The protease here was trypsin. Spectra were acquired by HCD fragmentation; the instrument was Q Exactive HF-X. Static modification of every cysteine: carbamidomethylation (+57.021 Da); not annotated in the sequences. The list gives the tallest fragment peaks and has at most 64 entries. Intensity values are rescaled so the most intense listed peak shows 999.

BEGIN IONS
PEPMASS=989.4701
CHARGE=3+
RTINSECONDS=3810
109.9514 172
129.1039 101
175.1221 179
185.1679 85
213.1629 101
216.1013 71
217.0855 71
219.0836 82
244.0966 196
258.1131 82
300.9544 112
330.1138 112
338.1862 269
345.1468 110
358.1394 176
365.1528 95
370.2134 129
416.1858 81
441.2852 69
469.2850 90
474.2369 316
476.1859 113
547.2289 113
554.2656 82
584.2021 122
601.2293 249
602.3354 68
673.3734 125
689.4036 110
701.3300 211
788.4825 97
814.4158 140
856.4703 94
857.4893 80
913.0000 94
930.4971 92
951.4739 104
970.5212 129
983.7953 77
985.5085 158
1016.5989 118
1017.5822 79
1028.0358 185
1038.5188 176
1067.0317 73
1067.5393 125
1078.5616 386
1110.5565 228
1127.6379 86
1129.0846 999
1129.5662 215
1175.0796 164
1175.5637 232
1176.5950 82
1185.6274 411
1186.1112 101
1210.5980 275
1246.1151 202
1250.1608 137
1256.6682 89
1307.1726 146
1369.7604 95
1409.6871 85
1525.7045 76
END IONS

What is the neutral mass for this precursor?
The value is 2965.388 Da, the product of (m/z − 1.00728) and 3.

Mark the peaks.
175.1221 -> y1 +R, 338.1862 -> y2 +Y, 554.2656 -> y4 +SE, 701.3300 -> y5 +F, 814.4158 -> y6 +I, 951.4739 -> y7 +H, 1038.5188 -> y8 +S, 1409.6871 -> y11 +EEI, 985.5085 -> y16 2+, 1067.0317 -> y17 2+ +Y, 1110.5565 -> y18 2+ +S, 1175.0796 -> y19 2+ +E, 1210.5980 -> y20 2+ +A, 1246.1151 -> y21 2+ +A, 219.0836 -> b2 +MS, 476.1859 -> b4 +EQ, 547.2289 -> b5 +A, 330.1138 -> b3-H2O, 601.2293 -> b6-NH3, 983.7953 -> p-NH3 3+, 345.1468 -> internal SEQ, 416.1858 -> internal SEQA, 1067.5393 -> y17 2+ iso1

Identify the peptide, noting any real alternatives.
MSEQAAESYGFKIDEEISHIFSEYR (0.99)

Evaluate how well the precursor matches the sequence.
The deviation from the calculated m/z of 989.4553 is +15.0 ppm.

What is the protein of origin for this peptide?
Formate acetyltransferase (pflB, A0A2X0QM41, Brochothrix thermosphacta), residues 123 to 147; number of other genes with the same peptide: 1.